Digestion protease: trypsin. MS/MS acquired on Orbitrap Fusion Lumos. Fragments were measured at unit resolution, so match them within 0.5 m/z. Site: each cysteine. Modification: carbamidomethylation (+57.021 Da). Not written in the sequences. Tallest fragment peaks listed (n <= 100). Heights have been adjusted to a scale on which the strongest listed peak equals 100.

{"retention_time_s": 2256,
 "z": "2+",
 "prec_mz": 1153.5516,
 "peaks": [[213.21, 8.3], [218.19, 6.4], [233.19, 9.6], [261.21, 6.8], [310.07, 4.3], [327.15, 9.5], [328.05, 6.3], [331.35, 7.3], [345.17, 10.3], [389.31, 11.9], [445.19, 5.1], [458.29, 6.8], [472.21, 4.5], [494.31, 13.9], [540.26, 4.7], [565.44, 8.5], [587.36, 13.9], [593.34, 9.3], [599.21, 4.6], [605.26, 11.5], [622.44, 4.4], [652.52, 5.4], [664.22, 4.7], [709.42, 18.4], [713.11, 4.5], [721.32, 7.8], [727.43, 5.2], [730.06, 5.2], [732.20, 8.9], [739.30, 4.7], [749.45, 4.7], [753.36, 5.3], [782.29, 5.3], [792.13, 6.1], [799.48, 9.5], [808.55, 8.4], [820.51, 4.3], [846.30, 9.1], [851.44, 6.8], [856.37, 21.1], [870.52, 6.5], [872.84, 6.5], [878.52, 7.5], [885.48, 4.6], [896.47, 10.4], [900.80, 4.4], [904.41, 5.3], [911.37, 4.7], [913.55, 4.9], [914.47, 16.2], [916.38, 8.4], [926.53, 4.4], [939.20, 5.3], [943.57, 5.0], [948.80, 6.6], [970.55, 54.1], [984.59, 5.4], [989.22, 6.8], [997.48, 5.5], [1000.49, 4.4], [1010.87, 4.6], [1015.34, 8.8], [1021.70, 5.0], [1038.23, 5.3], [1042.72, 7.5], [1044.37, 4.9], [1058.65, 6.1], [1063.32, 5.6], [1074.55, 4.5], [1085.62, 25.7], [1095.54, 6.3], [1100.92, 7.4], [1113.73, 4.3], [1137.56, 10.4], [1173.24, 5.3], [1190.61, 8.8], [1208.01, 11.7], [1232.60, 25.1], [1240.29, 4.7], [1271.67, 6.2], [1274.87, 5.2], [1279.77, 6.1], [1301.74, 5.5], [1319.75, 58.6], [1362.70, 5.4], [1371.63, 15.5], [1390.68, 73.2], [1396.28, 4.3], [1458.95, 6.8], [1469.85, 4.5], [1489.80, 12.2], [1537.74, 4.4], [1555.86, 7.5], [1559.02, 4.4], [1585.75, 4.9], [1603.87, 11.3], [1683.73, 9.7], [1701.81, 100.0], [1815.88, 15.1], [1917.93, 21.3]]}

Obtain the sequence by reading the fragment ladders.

For precursor m/z 1153.5516 and charge 2+: neutral mass 2305.089 Da.

y series, read from the C-terminus, beginning at water plus a proton (19.018):
y2 218.19: +199.17 = a mass that would fit A + K/Q
y3 331.35: +113.16 = L/I
y4 494.31: +162.96 = Y
y5 565.44: +71.13 = A
y6 652.52: +87.08 = S
y7 709.42: +56.90 = G
y8 856.37: +146.95 = F
y9 913.55: +57.18 = G
y10 970.55: +57.00 = G
y11 1085.62: +115.07 = D
y12 1232.60: +146.98 = F
y13 1319.75: +87.15 = S
y14 1390.68: +70.93 = A
y15 1489.80: +99.12 = V
y17 1701.81: +212.01 = a mass that would fit D + P, or L/I + V
y19 1917.93: +216.12 = a mass that would fit D + T, or E + S
Step from the final y ion to the whole peptide (MH+): 388.17 = a gap that this step does not resolve

With a proton (1.007) as the starting point, the b ladder from the N-terminus reads:
b2 261.21: +260.20 = a mass that would fit E + M, or F + L/I, or L/I + M(+15.99), or P + Y
b3 389.31: +128.10 = K/Q
b5 605.26: +215.95 = a mass that would fit D + T, or E + S
b ion 916.38: +311.12 = a gap that this step does not resolve
b ion 1074.55: +158.17 = a mass that would fit A + S, or G + T

Partial sequence: {260.20}(K/Q){215.95}{212.01}VASFDGGFGSAYL{199.17}. L = Leu or Ile.

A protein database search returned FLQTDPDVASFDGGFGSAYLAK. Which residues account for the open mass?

Gap 260.20 -> FL (260.152)
Gap 215.95 -> TD (216.075)
Gap 212.01 -> PD (212.080)
Gap 199.17 -> AK (199.132)
Whole peptide: calculated 2305.090 Da, measured 2305.089.

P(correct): 0.99
Peak labels:
m/z 218.19: y2
m/z 233.19: a2
m/z 261.21: b2
m/z 331.35: y3
m/z 389.31: b3
m/z 472.21: b4-H2O
m/z 494.31: y4
m/z 565.44: y5
m/z 587.36: b5-H2O
m/z 605.26: b5
m/z 652.52: y6
m/z 709.42: y7
m/z 799.48: b7-H2O
m/z 851.44: y17 2+
m/z 856.37: y8
m/z 896.47: y9-NH3
m/z 913.55: y9
m/z 916.38: b8
m/z 970.55: y10
m/z 1074.55: b10
m/z 1085.62: y11
m/z 1232.60: y12
m/z 1301.74: y13-H2O
m/z 1319.75: y13
m/z 1390.68: y14
m/z 1489.80: y15
m/z 1683.73: y17-H2O
m/z 1701.81: y17
m/z 1917.93: y19